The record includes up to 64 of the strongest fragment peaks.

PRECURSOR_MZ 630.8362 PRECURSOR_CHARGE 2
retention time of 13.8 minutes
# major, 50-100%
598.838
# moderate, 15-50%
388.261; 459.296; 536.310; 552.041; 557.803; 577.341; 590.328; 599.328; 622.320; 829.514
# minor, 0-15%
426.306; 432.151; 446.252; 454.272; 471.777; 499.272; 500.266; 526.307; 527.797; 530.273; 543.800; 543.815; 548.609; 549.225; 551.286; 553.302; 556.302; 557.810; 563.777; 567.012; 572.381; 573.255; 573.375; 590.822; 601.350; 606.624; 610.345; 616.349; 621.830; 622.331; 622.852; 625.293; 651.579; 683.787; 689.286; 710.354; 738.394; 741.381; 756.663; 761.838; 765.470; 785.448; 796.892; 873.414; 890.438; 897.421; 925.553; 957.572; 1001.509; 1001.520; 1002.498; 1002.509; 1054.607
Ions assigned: 388.261 [y3], 426.306 [int. LAKL], 432.151 [b3], 459.296 [y4], 527.797 [y9-NH3 2+], 536.310 [y9 2+], 557.803 [b9 2+], 572.381 [y5], 598.838 [precursor-CH4SO 2+], 621.830 [precursor-H2O 2+], 622.320 [precursor-NH3 2+], 622.331 [precursor-H2O 2+ isotope], 625.293 [b5-CH4SO], 689.286 [b5], 829.514 [y7], 873.414 [b7], 957.572 [y8], 1001.509 [b8], 1002.509 [b8 isotope], 1054.607 [y9-NH3]
Candidates, best first:
  (+42.01)-M(+15.99)NQEKLAKLQ	secure, 99%
Modifications: acetylation on the N-terminus and oxidation on M1 | Formula: C53H93N15O18S | Monoisotopic mass: 1259.6544 Da | Explained intensity: 46% | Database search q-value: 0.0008 | Order not shown by the fragments: E4-K5

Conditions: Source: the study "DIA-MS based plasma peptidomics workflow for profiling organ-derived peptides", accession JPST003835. The sample was obtained from Mus musculus. Experimental condition: material: liver; extract: endogenous peptide extract. Prep note: protease digestion skipped. Instrument | timsTOF HT.